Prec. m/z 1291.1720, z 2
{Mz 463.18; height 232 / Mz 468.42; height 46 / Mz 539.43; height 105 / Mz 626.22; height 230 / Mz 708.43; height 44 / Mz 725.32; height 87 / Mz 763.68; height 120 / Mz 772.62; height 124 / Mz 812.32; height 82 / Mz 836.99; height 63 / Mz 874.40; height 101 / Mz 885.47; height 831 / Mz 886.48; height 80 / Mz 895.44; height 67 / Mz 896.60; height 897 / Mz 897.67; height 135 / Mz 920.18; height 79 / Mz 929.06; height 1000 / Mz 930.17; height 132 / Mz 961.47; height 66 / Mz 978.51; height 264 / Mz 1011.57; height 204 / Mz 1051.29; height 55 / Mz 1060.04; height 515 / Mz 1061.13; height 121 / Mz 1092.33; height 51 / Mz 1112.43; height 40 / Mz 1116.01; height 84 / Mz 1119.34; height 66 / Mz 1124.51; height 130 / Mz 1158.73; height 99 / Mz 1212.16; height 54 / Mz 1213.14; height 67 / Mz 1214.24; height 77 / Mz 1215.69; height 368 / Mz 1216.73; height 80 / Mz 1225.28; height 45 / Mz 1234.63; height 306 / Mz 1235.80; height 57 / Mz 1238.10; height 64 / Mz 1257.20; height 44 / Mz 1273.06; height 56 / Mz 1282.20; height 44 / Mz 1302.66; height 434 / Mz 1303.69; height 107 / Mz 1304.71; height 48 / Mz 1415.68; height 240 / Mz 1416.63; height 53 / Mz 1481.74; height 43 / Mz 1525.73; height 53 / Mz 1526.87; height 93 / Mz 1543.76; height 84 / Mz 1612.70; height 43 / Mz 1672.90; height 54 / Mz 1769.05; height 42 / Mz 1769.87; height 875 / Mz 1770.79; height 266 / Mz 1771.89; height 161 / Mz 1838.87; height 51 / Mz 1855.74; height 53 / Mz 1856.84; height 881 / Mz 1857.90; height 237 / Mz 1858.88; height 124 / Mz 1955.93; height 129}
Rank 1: [Acetyl]-AGYEYVSPEQLSGFDK[TMT6plex]YK[TMT6plex] (near certain, 99%)
Modified residues: acetylation on the N-terminus, a TMT 6/10/11-plex tag on K16 and a TMT 6/10/11-plex tag on K18
Formula: C114[13C]8H179N23[15N]2O36
Share of listed intensity explained: 83%
Backbone bonds with an ion: 15 of 17
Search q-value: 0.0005
From protein: Ethanolaminephosphotransferase 1 (Selenoi, Q80TA1)
Protein's organism: Mus musculus
Precursor neutral mass: 2580.329 Da
Assigned peaks: {"463.18": "b4", "539.43": "y2", "626.22": "b5", "725.32": "b6", "763.68": "y9-H2O 2+", "772.62": "y9 2+", "812.32": "b7", "836.99": "y10 2+", "885.47": "y11 2+", "896.60": "y3", "897.67": "y3 M+1", "920.18": "y12-H2O 2+", "929.06": "y12 2+", "978.51": "y13 2+", "1011.57": "y4", "1060.04": "y14 2+", "1124.51": "y15 2+", "1158.73": "y5", "1215.69": "y6", "1216.73": "y6 M+1", "1234.63": "y17 2+", "1282.20": "precursor-H2O 2+", "1302.66": "y7", "1303.69": "y7 M+1", "1415.68": "y8", "1416.63": "y8 M+1", "1525.73": "y9-H2O", "1526.87": "y9-NH3", "1543.76": "y9", "1672.90": "y10", "1769.87": "y11", "1770.79": "y11 M+1", "1838.87": "y12-H2O", "1856.84": "y12", "1857.90": "y12 M+1", "1955.93": "y13"}

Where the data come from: Source species: Mus musculus. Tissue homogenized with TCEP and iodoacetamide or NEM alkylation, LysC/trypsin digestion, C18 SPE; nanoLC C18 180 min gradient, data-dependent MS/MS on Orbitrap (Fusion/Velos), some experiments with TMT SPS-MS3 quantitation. The sample was digested using trypsin. Fragmentation by CID; spectra measured on LTQ Orbitrap Velos. Expect fragment mass errors of up to 0.5 m/z.